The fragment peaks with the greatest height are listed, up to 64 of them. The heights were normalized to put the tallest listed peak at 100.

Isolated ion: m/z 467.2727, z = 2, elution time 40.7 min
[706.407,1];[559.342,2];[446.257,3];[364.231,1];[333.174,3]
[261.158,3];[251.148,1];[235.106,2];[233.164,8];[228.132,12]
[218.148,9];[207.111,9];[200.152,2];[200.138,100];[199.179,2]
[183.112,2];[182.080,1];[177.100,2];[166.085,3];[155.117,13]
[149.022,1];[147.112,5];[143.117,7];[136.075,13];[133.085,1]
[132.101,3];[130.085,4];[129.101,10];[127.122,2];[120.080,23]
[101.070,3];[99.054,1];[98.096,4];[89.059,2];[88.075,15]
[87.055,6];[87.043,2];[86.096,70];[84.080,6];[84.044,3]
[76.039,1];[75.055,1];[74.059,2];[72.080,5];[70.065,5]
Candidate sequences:
- INFDALLK (long shot)
- LNFLE(cam)IK (long shot)
More than one sequence is compatible with the scan.
Observed mass: 932.531 Da
What each peak is for the first candidate: Imm-K-17 84.080 | Imm-L/I 86.096 | Imm-N 87.055 | Imm-F 120.080 | y1-18 129.101 | y1-17 130.085 | y1 147.112 | a2 200.138 | b2 228.132 | y5 559.342 | y6 706.407

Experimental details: The peptides come from proteins digested with trypsin. Note that fragmentation was by HCD.